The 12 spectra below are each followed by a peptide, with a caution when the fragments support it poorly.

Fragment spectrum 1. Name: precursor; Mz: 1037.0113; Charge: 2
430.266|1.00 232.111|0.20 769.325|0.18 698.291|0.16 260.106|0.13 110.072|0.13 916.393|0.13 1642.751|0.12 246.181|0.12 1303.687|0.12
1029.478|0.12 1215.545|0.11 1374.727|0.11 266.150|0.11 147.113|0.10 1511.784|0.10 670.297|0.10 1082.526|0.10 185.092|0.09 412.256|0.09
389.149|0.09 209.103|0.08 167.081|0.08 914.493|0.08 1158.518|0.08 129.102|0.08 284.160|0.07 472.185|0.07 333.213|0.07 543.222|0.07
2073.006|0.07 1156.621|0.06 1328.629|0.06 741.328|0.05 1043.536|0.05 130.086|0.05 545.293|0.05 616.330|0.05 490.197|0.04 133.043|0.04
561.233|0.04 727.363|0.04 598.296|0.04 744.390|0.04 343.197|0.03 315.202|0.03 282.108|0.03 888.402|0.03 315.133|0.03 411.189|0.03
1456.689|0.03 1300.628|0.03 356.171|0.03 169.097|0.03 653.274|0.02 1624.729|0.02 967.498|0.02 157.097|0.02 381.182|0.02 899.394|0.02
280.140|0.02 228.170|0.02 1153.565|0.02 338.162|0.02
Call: C(+57.02)VETAHAFLEGLQADPSVK at M+1
Estimated probability: 99%
Molecular formula: C90H142N24O30S
Share of listed intensity explained: 90%
Cleavages seen: 17 of 18
Peaks accounted for:
110.072  imm. H
129.102  y1-H2O
130.086  y1-NH3
133.043  a1
147.113  y1
157.097  internal-PS-CO
167.081  internal-PS-H2O
185.092  internal-PS
209.103  internal-AH
228.170  y2-H2O
232.111  a2
246.181  y2
260.106  b2
266.150  internal-PSV-H2O
280.140  internal-AHA
284.160  internal-PSV
315.202  y3-H2O
333.213  y3
356.171  internal-HAF
389.149  b3
412.256  y4-H2O
430.266  y4
472.185  b4-H2O
490.197  b4
543.222  b5-H2O
545.293  y5
561.233  b5
616.330  y6
670.297  a6
698.291  b6
727.363  y7-NH3
744.390  y7
769.325  b7
888.402  a8
914.493  y9
916.393  b8
1029.478  b9
1043.536  y10
1156.621  y11
1158.518  b10
1215.545  b11
1300.628  a12
1303.687  y12
1328.629  b12
1374.727  y13
1456.689  b13
1511.784  y14
1624.729  b15-H2O
1642.751  b15

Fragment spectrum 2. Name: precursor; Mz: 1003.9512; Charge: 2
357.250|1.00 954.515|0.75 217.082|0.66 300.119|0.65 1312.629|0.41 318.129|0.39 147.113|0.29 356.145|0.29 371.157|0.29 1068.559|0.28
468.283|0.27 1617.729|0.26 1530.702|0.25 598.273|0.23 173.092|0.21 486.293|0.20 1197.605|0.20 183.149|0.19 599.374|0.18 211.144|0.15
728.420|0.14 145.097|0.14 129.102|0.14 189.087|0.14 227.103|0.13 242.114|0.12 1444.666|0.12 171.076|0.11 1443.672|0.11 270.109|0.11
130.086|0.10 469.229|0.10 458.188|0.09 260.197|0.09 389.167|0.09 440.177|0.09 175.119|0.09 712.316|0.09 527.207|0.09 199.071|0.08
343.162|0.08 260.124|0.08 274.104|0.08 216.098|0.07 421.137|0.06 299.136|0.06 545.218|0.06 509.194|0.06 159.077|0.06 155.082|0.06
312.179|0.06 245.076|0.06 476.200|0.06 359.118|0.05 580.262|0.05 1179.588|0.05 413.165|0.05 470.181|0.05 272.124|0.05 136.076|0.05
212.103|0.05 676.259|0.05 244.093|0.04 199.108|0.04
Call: TDTASSMDENPEELEPIK at M+1
Estimated probability: 99%
Molecular formula: C82H132N20O36S
Share of listed intensity explained: 89%
Cleavages seen: 15 of 17
Peaks accounted for:
129.102  y1-H2O
130.086  y1-NH3
145.097  internal-TA-CO
147.113  y1
155.082  internal-TA-H2O
159.077  internal-AS
173.092  internal-TA
183.149  internal-PI-CO
189.087  a2
199.071  b2-H2O
199.108  internal-PE-CO
211.144  internal-PI
212.103  internal-NP
216.098  internal-EN-CO
217.082  b2
227.103  internal-PE
242.114  internal-TAS-H2O
244.093  internal-EN
245.076  internal-DE
260.124  internal-TAS
260.197  y2
300.119  b3-H2O
318.129  b3
356.145  internal-PEE
357.250  y3
359.118  internal-DEN
371.157  b4-H2O
389.167  b4
421.137  internal-SSMD
458.188  b5-H2O
468.283  y4-H2O
469.229  internal-PEEL
476.200  b5
486.293  y4
545.218  b6-H2O
598.273  internal-PEELE
599.374  y5
676.259  b7-H2O
728.420  y6
954.515  y8
1068.559  y9
1179.588  y10-H2O
1197.605  y10
1312.629  y11
1443.672  y12
1444.666  y12+i
1530.702  y13
1617.729  y14

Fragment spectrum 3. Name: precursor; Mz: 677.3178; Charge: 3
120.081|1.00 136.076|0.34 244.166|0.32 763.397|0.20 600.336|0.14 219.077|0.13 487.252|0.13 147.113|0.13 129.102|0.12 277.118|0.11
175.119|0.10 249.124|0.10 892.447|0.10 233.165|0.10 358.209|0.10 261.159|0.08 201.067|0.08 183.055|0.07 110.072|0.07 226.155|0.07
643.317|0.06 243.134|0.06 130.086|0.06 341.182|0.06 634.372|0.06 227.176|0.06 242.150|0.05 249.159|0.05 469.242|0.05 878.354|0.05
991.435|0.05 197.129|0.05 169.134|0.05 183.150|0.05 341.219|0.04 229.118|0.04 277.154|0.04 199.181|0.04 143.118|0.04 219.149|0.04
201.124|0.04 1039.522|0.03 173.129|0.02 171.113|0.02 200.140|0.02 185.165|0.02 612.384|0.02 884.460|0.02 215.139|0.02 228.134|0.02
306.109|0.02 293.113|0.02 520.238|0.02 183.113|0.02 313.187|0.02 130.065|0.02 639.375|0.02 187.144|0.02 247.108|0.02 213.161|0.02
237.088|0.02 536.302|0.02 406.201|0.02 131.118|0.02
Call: GISW(+31.99)GEDTLFEYLENPK
Estimated probability: 80%
Close rivals: anything else [20%]
Peaks accounted for:
120.081  imm. F
129.102  y1-H2O
130.086  y1-NH3
136.076  imm. Y
143.118  a2
147.113  y1
171.113  b2
173.129  internal-IS-CO
183.113  internal-IS-H2O
187.144  internal-TL-CO
197.129  internal-TL-H2O
201.124  internal-IS
215.139  internal-TL
226.155  y2-H2O
233.165  internal-LF-CO
243.134  internal-LE
244.166  y2
249.124  internal-FE-CO
249.159  internal-YL-CO
261.159  internal-LF
277.118  internal-FE
277.154  internal-YL
293.113  internal-EY
306.109  internal-SW(+31.99)
341.182  y3-NH3
358.209  y3
406.201  internal-EYL
469.242  y4-H2O
487.252  y4
520.238  internal-YLEN
600.336  y5
763.397  y6
878.354  b8
892.447  y7
991.435  b9

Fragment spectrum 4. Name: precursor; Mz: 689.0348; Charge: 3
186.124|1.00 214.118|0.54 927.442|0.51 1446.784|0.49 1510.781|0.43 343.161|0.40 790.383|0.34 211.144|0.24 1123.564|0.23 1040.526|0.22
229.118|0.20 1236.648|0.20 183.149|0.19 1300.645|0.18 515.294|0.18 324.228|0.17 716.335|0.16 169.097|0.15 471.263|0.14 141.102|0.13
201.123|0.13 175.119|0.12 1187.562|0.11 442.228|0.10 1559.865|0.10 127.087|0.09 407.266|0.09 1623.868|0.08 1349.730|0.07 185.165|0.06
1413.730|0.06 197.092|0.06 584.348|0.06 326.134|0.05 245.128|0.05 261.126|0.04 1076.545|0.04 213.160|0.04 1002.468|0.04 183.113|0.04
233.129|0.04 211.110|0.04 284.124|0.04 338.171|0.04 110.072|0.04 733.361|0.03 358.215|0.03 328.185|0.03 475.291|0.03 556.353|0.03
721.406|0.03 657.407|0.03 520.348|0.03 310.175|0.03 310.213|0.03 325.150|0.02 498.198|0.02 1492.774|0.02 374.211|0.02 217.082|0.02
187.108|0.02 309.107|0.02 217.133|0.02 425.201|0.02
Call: NVEVLPLLM(+15.99)IHGW(+31.99)PGSVR
Estimated probability: 90%
Molecular formula: C93H149N25O26S
Precursor mass error: -0.0 ppm
Share of listed intensity explained: 90%
Cleavages seen: 13 of 17
Peaks accounted for:
110.072  imm. H
169.097  internal-SV-H2O
175.119  y1
183.149  internal-LP-CO
185.165  internal-VL-CO
186.124  a2
187.108  internal-SV
197.092  b2-NH3
201.123  internal-VE-CO
211.144  internal-LP
213.160  internal-VL
214.118  b2
229.118  internal-VE
261.126  internal-LM(+15.99)
310.175  internal-VEV-H2O
310.213  internal-VLP
324.228  internal-LPL
325.150  b3-H2O
326.134  b3-NH3
328.185  internal-VEV
343.161  b3
374.211  internal-LLM(+15.99)
425.201  b4-NH3
442.228  b4
471.263  internal-PLLM(+15.99)
515.294  y5
584.348  internal-PLLM(+15.99)I
716.335  y6-NH3
721.406  internal-PLLM(+15.99)IH
733.361  y6
790.383  y7
927.442  y8
1040.526  y9
1123.564  y10-CH4SO
1187.562  y10
1236.648  y11-CH4SO
1300.645  y11
1349.730  y12-CH4SO
1413.730  y12
1446.784  y13-CH4SO
1492.774  y13-H2O
1510.781  y13
1559.865  y14-CH4SO
1623.868  y14

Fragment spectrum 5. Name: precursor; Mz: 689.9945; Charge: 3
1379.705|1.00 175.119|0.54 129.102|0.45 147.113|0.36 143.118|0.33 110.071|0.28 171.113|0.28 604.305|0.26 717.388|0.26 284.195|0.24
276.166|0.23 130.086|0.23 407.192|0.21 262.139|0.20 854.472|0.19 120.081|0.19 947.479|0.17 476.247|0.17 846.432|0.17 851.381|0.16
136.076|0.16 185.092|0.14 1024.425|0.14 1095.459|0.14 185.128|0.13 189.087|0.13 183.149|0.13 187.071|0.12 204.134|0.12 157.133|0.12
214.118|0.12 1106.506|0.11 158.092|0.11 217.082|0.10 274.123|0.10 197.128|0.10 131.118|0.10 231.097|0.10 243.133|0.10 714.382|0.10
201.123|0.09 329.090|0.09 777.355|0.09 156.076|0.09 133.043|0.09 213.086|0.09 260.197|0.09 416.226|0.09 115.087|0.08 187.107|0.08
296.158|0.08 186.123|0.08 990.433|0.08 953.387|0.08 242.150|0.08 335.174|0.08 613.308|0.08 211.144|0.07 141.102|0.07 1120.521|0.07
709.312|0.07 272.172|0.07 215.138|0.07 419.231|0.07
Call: GN(+0.98)NNHTQGPSLTEIQAETR
Estimated probability: 40%
Close rivals: GNN(+0.98)NHTQGPSLTEIQAETR [20%]; GNNN(+0.98)HTQGPSLTEIQAETR [20%]; anything else [20%]
Peaks accounted for for the first candidate:
110.071  imm. H
158.092  y1-NH3
175.119  y1
276.166  y2
476.247  y4
604.305  y5
717.388  y6
846.432  y7
947.479  y8

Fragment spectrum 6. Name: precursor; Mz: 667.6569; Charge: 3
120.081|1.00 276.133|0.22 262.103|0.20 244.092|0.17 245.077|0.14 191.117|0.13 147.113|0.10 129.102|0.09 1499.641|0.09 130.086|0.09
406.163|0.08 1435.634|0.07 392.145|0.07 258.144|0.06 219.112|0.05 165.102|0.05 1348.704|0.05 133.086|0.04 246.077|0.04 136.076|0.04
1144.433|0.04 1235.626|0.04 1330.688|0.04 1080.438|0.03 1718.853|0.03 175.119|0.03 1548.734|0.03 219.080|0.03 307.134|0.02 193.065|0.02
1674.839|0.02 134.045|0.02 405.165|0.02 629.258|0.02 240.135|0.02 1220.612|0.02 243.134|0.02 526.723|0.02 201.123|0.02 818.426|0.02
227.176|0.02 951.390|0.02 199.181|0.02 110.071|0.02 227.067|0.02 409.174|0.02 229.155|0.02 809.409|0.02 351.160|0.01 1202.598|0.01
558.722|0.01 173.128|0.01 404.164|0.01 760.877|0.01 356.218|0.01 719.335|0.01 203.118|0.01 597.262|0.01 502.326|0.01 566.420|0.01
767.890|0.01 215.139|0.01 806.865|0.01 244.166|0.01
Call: AFM(+15.99)TADLPNELIELLEK with a calcium ion in place of two protons (+37.947 Da) (unlocalised)
Estimated probability: 90%
Peaks accounted for:
120.081  imm. F
129.102  y1-H2O
130.086  y1-NH3
147.113  y1
191.117  a2
199.181  internal-LI-CO
215.139  internal-IE-CO
219.112  b2
227.176  internal-LI
243.134  internal-IE
258.144  y2-H2O
356.218  internal-LIE
502.326  y4
767.890  y13^2
809.409  y14-H2O^2
818.426  y14^2
1080.438  b10-CH4SO
1144.433  b10
1235.626  y10
1330.688  y11-H2O
1348.704  y11
1499.641  b13
1548.734  b14-CH4SO
1718.853  y15-CH4SO

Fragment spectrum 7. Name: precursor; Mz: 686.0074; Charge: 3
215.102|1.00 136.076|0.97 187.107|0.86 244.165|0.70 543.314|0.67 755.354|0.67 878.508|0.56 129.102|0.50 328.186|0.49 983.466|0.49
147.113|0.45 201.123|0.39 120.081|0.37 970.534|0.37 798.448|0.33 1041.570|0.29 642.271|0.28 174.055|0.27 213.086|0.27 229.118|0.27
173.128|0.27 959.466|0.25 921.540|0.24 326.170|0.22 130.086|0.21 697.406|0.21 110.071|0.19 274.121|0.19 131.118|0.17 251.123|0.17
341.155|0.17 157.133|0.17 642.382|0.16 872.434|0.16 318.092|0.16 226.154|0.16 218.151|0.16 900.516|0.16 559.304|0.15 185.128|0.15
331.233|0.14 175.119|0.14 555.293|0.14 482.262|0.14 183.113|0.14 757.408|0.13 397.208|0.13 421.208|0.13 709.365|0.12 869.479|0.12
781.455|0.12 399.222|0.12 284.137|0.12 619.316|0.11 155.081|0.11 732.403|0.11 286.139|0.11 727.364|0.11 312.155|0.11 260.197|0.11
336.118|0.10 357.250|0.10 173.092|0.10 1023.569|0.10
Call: KPDDDALIDLSDDVPDIAK at M+1
Estimated probability: 99%
Molecular formula: C88H143N21O35
Share of listed intensity explained: 33%
Cleavages seen: 12 of 18
Peaks accounted for:
129.102  y1-H2O
130.086  y1-NH3
147.113  y1
201.123  y2-NH3
218.151  y2
226.154  b2
312.155  internal-DVP
318.092  internal-SDD
326.170  internal-PDI
331.233  y3
397.208  internal-PDIA
543.314  y5
642.271  b6
642.382  y6
727.364  a7
755.354  b7
757.408  y7
872.434  y8
959.466  y9
983.466  b9

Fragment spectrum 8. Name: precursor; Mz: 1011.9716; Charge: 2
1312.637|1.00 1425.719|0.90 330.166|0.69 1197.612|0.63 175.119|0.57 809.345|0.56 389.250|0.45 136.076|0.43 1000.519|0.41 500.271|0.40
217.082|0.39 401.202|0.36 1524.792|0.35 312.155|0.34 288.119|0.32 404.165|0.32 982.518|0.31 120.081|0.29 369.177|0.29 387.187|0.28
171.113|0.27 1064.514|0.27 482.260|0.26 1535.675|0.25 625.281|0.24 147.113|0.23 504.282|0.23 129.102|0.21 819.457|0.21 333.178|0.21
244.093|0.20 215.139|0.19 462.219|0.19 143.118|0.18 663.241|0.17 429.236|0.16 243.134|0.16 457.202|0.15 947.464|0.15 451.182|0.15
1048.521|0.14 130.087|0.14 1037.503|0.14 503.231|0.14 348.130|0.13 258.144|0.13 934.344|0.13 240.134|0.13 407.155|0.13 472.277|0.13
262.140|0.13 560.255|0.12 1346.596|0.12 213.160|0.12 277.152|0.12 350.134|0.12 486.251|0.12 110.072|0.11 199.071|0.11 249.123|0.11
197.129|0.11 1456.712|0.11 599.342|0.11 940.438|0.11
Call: ITDAYLDQYLW(+15.99)YEADK
Estimated probability: 75%
Close rivals: anything else [25%]
Peaks accounted for:
129.102  y1-H2O
130.087  y1-NH3
136.076  imm. Y
147.113  y1
197.129  b2-H2O
215.139  b2
262.140  y2
288.119  internal-TDA
312.155  b3-H2O
330.166  b3
333.178  y3
350.134  internal-DAY
401.202  b4
407.155  internal-DQY
451.182  internal-TDAY
462.219  y4
625.281  y5
809.345  y6-H2O
940.438  y7
1346.596  y10

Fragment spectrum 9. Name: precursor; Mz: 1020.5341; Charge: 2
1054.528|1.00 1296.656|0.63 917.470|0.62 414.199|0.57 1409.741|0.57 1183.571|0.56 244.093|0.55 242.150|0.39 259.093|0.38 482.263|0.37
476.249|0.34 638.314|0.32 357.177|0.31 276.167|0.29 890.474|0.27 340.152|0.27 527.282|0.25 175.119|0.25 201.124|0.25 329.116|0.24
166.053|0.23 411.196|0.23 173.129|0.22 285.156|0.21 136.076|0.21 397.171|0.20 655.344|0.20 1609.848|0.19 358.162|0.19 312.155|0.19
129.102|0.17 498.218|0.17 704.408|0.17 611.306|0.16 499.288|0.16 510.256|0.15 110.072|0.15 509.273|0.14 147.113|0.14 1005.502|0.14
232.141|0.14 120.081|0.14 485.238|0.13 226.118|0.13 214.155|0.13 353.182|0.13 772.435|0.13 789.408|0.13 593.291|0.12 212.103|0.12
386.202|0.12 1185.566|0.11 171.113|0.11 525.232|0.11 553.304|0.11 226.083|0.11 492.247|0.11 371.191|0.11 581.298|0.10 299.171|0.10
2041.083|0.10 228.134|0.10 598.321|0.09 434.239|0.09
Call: EEVASILLEHGAAIEAETR at M+2
Estimated probability: 99%
Molecular formula: C87H144N24O32
Share of listed intensity explained: 44%
Cleavages seen: 12 of 18
Peaks accounted for:
110.072  imm. H
171.113  internal-VA
173.129  internal-SI-CO
175.119  y1
201.124  internal-SI
259.093  b2
276.167  y2
340.152  b3-H2O
358.162  b3
476.249  y4
498.218  b5-H2O
611.306  b6-H2O
789.408  y7
917.470  y9
1054.528  y10
1183.571  y11
1296.656  y12
1409.741  y13
1609.848  y15

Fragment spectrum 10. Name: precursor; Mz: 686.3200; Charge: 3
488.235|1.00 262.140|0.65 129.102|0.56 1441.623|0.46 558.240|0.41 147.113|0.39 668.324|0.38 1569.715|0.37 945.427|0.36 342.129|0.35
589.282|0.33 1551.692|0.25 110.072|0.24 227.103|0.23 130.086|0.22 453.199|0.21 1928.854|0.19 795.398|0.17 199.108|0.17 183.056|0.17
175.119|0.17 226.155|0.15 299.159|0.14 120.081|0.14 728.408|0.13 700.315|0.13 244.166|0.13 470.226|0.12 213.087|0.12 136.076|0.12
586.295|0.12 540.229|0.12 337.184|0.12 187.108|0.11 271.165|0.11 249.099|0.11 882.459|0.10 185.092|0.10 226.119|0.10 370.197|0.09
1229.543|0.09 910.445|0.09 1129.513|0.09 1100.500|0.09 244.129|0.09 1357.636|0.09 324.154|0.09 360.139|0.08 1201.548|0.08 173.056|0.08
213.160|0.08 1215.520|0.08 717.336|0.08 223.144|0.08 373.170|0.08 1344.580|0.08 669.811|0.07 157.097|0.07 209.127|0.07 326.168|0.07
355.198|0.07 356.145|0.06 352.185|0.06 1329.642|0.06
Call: KPEDW(+3.99)DDRPTIPDPEDK
Estimated probability: 70%
Close rivals: anything else [30%]
Peaks accounted for:
129.102  y1-H2O
130.086  y1-NH3
147.113  y1
185.092  internal-PD-CO
199.108  internal-PT
209.127  b2-NH3
213.087  internal-PD
226.155  b2
227.103  b4-NH3^2
244.129  y2-H2O
262.140  y2
337.184  b3-H2O
342.129  internal-PED
355.198  b3
373.170  y3-H2O
453.199  b4-NH3
470.226  b4
488.235  y4
700.315  y6
1329.642  a11
1357.636  b11
1551.692  b13-H2O
1569.715  b13
1928.854  y16

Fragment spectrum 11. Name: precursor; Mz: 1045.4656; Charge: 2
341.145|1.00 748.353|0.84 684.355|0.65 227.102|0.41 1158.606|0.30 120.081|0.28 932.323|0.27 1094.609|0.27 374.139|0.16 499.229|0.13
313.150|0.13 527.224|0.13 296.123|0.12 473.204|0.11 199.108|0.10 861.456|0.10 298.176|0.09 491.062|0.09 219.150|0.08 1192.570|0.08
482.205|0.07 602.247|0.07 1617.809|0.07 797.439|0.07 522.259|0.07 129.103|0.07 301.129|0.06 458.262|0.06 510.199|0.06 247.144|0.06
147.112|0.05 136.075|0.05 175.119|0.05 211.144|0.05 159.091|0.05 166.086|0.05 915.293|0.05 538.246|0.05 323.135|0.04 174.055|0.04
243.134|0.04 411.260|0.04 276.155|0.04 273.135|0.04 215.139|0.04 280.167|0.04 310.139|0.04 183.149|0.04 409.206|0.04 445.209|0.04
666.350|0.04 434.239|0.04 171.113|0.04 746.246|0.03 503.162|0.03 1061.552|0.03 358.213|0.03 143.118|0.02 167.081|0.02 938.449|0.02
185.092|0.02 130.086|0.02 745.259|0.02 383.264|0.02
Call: C(+39.99)DFPENWPSLIPEM(+15.99)VEK
Estimated probability: 70%
Close rivals: anything else [30%]
Peaks accounted for:
120.081  imm. F
129.103  y1-H2O
130.086  y1-NH3
147.112  y1
159.091  imm. W
276.155  y2
280.167  internal-PSL-H2O
298.176  internal-PSL
323.135  internal-PEN-H2O
341.145  internal-PEN
374.139  internal-PEM(+15.99)
411.260  internal-PSLI
458.262  y4-CH4SO
473.204  internal-PEM(+15.99)V
503.162  b4
522.259  y4
527.224  internal-PENW
602.247  internal-PEM(+15.99)VE
684.355  y6-CH4SO
746.246  b6
748.353  y6
797.439  y7-CH4SO
915.293  b7-NH3
932.323  b7
1061.552  y9
1094.609  y10-CH4SO
1158.606  y10

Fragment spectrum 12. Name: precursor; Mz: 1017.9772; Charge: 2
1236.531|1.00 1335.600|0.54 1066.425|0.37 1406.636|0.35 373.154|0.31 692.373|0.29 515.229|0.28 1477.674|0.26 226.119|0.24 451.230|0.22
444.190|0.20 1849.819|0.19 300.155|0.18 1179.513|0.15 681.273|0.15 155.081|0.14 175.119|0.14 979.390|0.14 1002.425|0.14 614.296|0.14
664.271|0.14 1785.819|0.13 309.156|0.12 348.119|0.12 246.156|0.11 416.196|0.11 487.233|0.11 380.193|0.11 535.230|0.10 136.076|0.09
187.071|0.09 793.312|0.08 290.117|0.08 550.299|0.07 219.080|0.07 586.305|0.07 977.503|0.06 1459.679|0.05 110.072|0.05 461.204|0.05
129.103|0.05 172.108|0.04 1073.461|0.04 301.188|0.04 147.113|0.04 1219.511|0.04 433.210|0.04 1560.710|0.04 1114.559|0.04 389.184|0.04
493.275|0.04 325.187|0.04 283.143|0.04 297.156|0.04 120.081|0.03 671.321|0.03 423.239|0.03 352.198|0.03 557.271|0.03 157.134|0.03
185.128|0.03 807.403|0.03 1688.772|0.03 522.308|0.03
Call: LAPGAM(+15.99)AAVGLSWEEC(+57.02)EAR at M+1
Estimated probability: 85%
Close rivals: LAP(+15.99)GAMAAVGLSWEEC(+57.02)EAR at M+1 [15%]
Molecular formula: C86H136N24O29S2
Share of listed intensity explained: 66%
Cleavages seen: 13 of 18
Peaks accounted for for the first candidate:
155.081  internal-PG
157.134  a2
175.119  y1
185.128  b2
219.080  internal-AM(+15.99)
226.119  internal-APG
246.156  y2
290.117  internal-AM(+15.99)A
297.156  internal-APGA
373.154  internal-PGAM(+15.99)
389.184  internal-M(+15.99)AAV
444.190  internal-PGAM(+15.99)A
493.275  b6-CH4SO
515.229  internal-PGAM(+15.99)AA
535.230  y4
557.271  b6
664.271  y5
793.312  y6
979.390  y7
1066.425  y8
1179.513  y9
1219.511  y10-NH3
1236.531  y10
1335.600  y11
1406.636  y12
1477.674  y13
1560.710  y14-CH4SO
1688.772  y16-CH4SO
1785.819  y17-CH4SO
1849.819  y17

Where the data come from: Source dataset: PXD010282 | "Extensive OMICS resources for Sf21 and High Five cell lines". Species listed for the study: Spodoptera frugiperda and Trichoplusia ni. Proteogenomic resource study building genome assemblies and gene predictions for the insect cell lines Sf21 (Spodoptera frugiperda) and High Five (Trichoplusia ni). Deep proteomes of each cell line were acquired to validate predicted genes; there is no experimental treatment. Cleavage enzyme: trypsin. Fragment peaks have been charge-reduced to 1+ wherever their charge could be determined.